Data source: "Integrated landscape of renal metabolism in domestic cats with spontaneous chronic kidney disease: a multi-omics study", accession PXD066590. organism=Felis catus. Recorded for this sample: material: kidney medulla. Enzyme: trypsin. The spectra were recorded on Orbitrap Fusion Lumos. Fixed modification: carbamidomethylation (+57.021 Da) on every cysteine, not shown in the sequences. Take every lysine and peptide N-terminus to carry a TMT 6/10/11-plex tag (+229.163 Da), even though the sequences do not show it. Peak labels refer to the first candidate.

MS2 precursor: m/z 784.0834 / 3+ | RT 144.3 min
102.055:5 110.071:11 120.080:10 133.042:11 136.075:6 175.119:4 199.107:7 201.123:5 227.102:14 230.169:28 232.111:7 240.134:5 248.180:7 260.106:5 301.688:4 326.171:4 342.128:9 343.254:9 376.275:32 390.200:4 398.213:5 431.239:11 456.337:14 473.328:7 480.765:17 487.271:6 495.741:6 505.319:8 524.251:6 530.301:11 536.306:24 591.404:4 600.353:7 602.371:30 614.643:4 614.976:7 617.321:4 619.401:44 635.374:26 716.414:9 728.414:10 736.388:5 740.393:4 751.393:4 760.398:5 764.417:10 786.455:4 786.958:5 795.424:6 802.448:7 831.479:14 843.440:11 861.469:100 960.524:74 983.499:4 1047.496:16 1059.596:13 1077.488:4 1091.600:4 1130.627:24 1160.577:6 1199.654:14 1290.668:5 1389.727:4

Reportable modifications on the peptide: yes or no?
Yes. Modification list: oxidation on M6.

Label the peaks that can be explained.
376.275 y1 | 505.319 y2 | 602.371 y3 | 301.688 y3++ | 716.414 y4 | 1091.600 y7 | 487.271 b2 | 600.353 b3 | 728.414 b4 | 843.440 b5 | 1047.496 b7 | 1160.577 b8 | 983.499 b7-CH4SO | 102.055 E immonium | 120.080 F immonium | 230.169 whole tag

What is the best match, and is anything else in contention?
EQLQDM(ox)GLVDLFNPEK
P(correct): 0.99
Not ruled out: none in contention
Probably co-isolated: ILYPDEVACVVPEVCK (3+), giving 456.337 b2 | 536.306 y2 | 619.401 b3 | 635.374 y3 | 764.417 y4 | 831.479 b5 | 861.469 y5 | 960.524 b6 | 1059.596 b7 | 1130.627 b8 | 1290.668 b9 | 1389.727 b10